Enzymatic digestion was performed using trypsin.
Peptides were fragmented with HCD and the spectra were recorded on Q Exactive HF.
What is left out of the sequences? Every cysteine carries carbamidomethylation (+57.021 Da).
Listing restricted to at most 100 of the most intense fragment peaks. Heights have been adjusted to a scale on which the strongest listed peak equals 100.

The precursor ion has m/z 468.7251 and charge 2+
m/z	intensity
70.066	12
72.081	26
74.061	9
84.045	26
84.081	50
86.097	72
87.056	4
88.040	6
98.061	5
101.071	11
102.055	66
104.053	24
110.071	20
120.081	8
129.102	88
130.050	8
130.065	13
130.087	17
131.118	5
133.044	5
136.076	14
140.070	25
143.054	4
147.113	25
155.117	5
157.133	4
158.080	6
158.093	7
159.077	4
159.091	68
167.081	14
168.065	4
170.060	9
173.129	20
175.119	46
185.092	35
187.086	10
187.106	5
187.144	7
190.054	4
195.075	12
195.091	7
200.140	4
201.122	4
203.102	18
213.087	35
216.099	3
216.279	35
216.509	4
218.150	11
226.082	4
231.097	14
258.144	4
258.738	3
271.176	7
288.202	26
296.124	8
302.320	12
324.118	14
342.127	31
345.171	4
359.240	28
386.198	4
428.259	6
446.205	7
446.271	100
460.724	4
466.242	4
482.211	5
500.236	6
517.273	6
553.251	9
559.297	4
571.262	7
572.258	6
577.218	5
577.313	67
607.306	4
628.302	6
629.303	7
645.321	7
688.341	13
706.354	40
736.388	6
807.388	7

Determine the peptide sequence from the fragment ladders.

For the precursor at m/z 468.7251 in charge state 2+, the neutral mass is 935.436 Da.

y ladder from the C-terminus, baseline water + proton = 19.018:
y1 175.119: +156.101 = R
y2 288.202: +113.083 = L/I
y3 359.240: +71.038 = A
y4 446.271: +87.031 = S
y5 577.313: +131.042 = M
y6 706.354: +129.041 = E
Subtracting the last y ion from MH+: 230.09 = tentatively E + T, or M + V, order unknown

Sequence with mass gaps: {230.09}EMSALR. Mass does not tell L from I, so L stands for either.

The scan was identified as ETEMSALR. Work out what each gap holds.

Gap 230.09 -> ET (230.090)
The peptide's calculated mass is 935.438 Da.

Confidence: firm, 99%
Annotated peaks: {"175.119": "y1", "288.202": "y2", "359.240": "y3", "446.271": "y4", "577.313": "y5", "706.354": "y6", "231.097": "b2", "158.093": "y1-NH3", "271.176": "y2-NH3", "428.259": "y4-H2O", "559.297": "y5-H2O", "688.341": "y6-H2O", "345.171": "y6-NH3++", "213.087": "b2-H2O", "342.127": "b3-H2O", "102.055": "a1", "203.102": "a2", "159.077": "int(SA)", "74.061": "imm T", "84.045": "imm E-H2O", "86.097": "imm L/I", "104.053": "imm M"}